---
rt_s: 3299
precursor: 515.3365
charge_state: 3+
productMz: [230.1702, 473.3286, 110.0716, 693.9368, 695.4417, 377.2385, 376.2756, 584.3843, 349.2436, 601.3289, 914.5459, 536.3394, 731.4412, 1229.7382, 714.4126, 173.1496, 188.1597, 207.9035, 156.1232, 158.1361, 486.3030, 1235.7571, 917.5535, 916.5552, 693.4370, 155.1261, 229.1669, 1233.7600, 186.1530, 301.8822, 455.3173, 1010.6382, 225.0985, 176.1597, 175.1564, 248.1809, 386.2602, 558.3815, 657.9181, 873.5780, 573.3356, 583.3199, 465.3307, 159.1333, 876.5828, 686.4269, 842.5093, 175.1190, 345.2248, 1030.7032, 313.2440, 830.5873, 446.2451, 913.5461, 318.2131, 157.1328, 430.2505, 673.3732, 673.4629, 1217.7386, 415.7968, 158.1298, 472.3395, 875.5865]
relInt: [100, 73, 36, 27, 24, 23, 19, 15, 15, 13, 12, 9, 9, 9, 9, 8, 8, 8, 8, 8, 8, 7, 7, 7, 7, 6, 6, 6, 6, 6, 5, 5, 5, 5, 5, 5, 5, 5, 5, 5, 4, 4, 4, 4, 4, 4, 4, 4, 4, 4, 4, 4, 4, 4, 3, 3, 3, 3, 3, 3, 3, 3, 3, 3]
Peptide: (tmt)-FHSLK(tmt)PK(tmt) [confident]
PTMs: a TMT 6/10/11-plex tag on the N-terminus, a TMT 6/10/11-plex tag on K5 and a TMT 6/10/11-plex tag on K7; Formula: C65[13C]12H125N14[15N]3O15; Monoisotopic mass: 1542.9855 Da; Explained intensity: 59%; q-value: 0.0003; Neutral mass: 1542.988 Da
Explained peaks: {"376.2756": "y1", "473.3286": "y2", "830.5873": "y3", "415.7968": "y3^2", "472.3395": "y4^2", "1030.7032": "y5", "584.3843": "y6^2", "377.2385": "b1", "601.3289": "b3", "714.4126": "b4", "536.3394": "b5^2", "455.3173": "y2-H2O", "583.3199": "b3-H2O", "349.2436": "a1", "486.3030": "a2", "573.3356": "a3", "558.3815": "internal SLK(tmt)", "695.4417": "internal HSLK(tmt)", "110.0716": "H immonium", "230.1702": "intact tag"}

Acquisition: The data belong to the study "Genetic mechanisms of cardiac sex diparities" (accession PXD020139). organism=Mus musculus. The study examines sex differences in mouse heart proteomes across the genetically diverse Collaborative Cross founder strains, in four core genotypes mice separating hormonal from chromosomal effects, and in embryonic day 9.5 hearts. Adult hearts were quantified with TMT 10-plex sets mixing sexes and strains or genotypes; embryonic hearts were analysed label-free. Conditions of this sample: material: heart; mixed conditions: sexes and strains or genotypes in one TMT set; fraction: 3. The digesting enzyme was trypsin. Instrument = Q Exactive HF; fragmentation = HCD.